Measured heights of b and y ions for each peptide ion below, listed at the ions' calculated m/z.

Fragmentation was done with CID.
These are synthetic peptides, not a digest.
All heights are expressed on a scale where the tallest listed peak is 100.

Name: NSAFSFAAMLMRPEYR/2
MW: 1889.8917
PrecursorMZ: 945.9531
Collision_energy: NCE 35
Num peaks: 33
273.1194 2 b3
338.1823 57 y2
467.2249 2 y3
507.2198 3 b5
548.2755 6 y8^2
564.2776 36 y4
583.7941 5 y9^2
619.3126 3 y10^2
664.3179 3 b12^2
692.8469 5 y11^2
712.8443 1 b13^2
720.3787 10 y5
725.3253 3 b7
736.3629 5 y12^2
777.3656 7 b14^2
809.8971 9 y13^2
845.4156 15 y14^2
851.4193 16 y6
858.8973 7 b15^2
888.9316 16 y15^2
927.4029 66 b9
964.5033 3 y7
1040.4869 2 b10
1095.5438 10 y8
1166.5809 9 y9
1171.5275 2 b11
1237.6180 8 y10
1327.6285 38 b12
1384.6864 2 y11
1424.6814 5 b13
1471.7185 3 y12
1553.7239 100 b14
1716.7872 14 b15

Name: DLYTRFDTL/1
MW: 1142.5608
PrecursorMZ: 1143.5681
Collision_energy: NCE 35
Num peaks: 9
493.2293 1 b4
649.3304 8 b5
651.3461 1 y5
752.3937 2 y6
796.3988 26 b6
911.4258 98 b7
915.4570 9 y7
1012.4734 7 b8
1028.5411 100 y8

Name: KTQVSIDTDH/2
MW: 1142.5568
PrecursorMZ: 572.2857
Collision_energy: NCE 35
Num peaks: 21
230.1499 15 b2
271.1037 10 y2
329.2001 8 b6^2
358.2085 4 b3
372.1514 48 y3
386.7136 1 b7^2
437.2375 3 b8^2
457.2769 19 b4
487.1783 42 y4
494.7509 4 b9^2
508.2382 22 y9^2
544.3090 12 b5
600.2624 15 y5
657.3930 23 b6
687.2944 81 y6
772.4199 66 b7
786.3629 45 y7
873.4677 8 b8
914.4214 29 y8
988.4946 97 b9
1015.4691 100 y9

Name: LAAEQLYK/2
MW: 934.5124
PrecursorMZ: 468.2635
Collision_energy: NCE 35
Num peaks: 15
147.1128 2 y1
185.1284 30 b2
256.1656 4 b3
310.1761 10 y2
376.2029 5 y6^2
385.2082 3 b4
411.7214 3 y7^2
423.2602 3 y3
513.2667 2 b5
551.3188 7 y4
626.3508 6 b6
680.3614 12 y5
751.3985 100 y6
789.4141 6 b7
822.4356 16 y7

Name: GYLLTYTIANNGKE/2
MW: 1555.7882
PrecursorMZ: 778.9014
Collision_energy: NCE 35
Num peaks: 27
221.0921 1 b2
276.1554 4 y2
333.1768 12 y3
334.1761 32 b3
423.7194 1 y8^2
447.2198 37 y4
548.3079 26 b5
555.7749 2 y10^2
561.2627 82 y5
612.3170 5 y11^2
632.2998 100 y6
668.8590 7 y12^2
705.3748 20 b13^2
711.3712 29 b6
745.3839 43 y7
750.3907 4 y13^2
812.4189 20 b7
846.4316 68 y8
925.5029 36 b8
996.5400 30 b9
1009.4949 63 y9
1110.5426 85 y10
1223.6266 22 y11
1224.6259 24 b11
1281.6473 9 b12
1336.7107 3 y12
1409.7423 8 b13

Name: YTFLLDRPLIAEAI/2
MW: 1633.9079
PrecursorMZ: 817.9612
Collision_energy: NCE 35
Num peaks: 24
332.1816 1 y3
403.2187 9 y4
499.2875 2 y9^2
516.3028 4 y5
555.8295 2 y10^2
612.3715 5 y11^2
616.8555 6 b10^2
629.3868 3 y6
638.3548 7 b5
652.3741 10 b11^2
685.9058 5 y12^2
716.8954 60 b12^2
726.4396 7 y7
752.4139 100 b13^2
753.3818 29 b6
882.5407 2 y8
909.4828 10 b7
997.5677 8 y9
1110.6517 4 y10
1119.6198 6 b9
1232.7037 28 b10
1303.7408 10 b11
1432.7834 5 b12
1503.8206 2 b13

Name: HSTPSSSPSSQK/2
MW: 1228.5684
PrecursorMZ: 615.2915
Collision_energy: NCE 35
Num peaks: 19
225.0982 14 b2
326.1459 8 b3
362.2034 2 y3
452.7222 8 y9^2
503.2460 6 y10^2
542.2387 2 b11^2
546.2882 8 y5
546.7620 2 y11^2
597.2627 100 b6
633.3203 5 y6
684.2947 5 b7
720.3522 2 y7
807.3843 3 y8
868.3795 3 b9
904.4371 58 y9
955.4116 3 b10
1005.4847 41 y10
1083.4701 2 b11
1092.5167 18 y11

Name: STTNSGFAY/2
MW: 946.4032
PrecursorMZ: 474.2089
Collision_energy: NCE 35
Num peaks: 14
182.0812 100 y1
189.0870 3 b2
253.1183 36 y2
400.1867 13 y3
404.1776 10 b4
457.2082 67 y4
491.2096 30 b5
544.2402 17 y5
548.2311 7 b6
658.2831 3 y6
695.2995 27 b7
759.3308 2 y7
766.3366 99 b8
860.3785 1 y8

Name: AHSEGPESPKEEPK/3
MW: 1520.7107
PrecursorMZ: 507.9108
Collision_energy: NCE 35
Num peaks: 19
209.1033 19 b2
244.1656 22 y2
296.1353 2 b3
364.2029 4 y6^2
407.7189 15 y7^2
425.1779 2 b4
482.1994 2 b5
502.2508 67 y4
520.7666 2 y9^2
549.2773 8 y10^2
575.2622 2 b11^2
613.7986 10 y11^2
639.7835 47 b12^2
657.3146 100 y12^2
688.3099 3 b13^2
708.2947 5 b7
727.3985 3 y6
795.3268 4 b8
814.4305 1 y7

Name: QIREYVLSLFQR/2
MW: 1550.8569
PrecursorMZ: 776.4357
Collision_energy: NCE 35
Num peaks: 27
242.1499 5 b2
303.1775 9 y2
382.2267 5 y6^2
398.2510 20 b3
450.2459 25 y3
451.7584 5 b7^2
495.2744 5 b8^2
527.2936 16 b4
551.8164 5 b9^2
563.3300 23 y4
625.3506 7 b10^2
650.3621 82 y5
655.8644 32 y10^2
689.3799 7 b11^2
690.3569 20 b5
712.4064 50 y11^2
763.4461 89 y6
789.4254 20 b6
862.5145 61 y7
902.5094 43 b7
989.5414 32 b8
1025.5779 95 y8
1102.6255 61 b9
1154.6205 100 y9
1249.6940 45 b10
1310.7216 2 y10
1377.7526 45 b11

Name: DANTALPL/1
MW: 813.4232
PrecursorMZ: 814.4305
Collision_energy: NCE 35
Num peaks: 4
342.2387 2 y3
473.1991 8 b5
586.2831 100 b6
683.3359 1 b7

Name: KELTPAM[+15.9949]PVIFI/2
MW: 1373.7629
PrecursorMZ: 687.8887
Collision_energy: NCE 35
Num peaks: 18
258.1448 3 b2
279.1703 52 y2
371.2289 8 b3
392.2544 8 y3
472.2766 70 b4
492.2652 4 b9^2
548.8072 20 b10^2
588.3755 49 y5
622.3414 83 b11^2
640.3665 8 b6
735.4109 6 y6
787.4019 50 b7
903.5009 57 y8
983.5230 29 b9
1004.5485 7 y9
1096.6071 100 b10
1117.6326 1 y10
1243.6755 3 b11

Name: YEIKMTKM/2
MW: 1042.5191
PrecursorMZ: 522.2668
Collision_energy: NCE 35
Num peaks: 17
150.0583 16 y1
278.1533 11 y2
293.1132 97 b2
376.2139 16 y6^2
379.2010 8 y3
383.6938 3 b6^2
406.1973 14 b3
440.7352 8 y7^2
447.7413 100 b7^2
510.2415 27 y4
534.2922 3 b4
638.3364 35 y5
665.3327 14 b5
751.4205 97 y6
766.3804 24 b6
880.4631 8 y7
894.4753 100 b7

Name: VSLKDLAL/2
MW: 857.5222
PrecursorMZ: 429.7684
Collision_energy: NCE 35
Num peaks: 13
132.1019 18 y1
187.1077 16 b2
203.1390 27 y2
300.1918 3 b3
316.2231 2 y3
336.7182 2 y6^2
364.2211 14 b7^2
543.3137 2 b5
559.3450 12 y5
656.3978 14 b6
672.4291 51 y6
727.4349 100 b7
759.4611 16 y7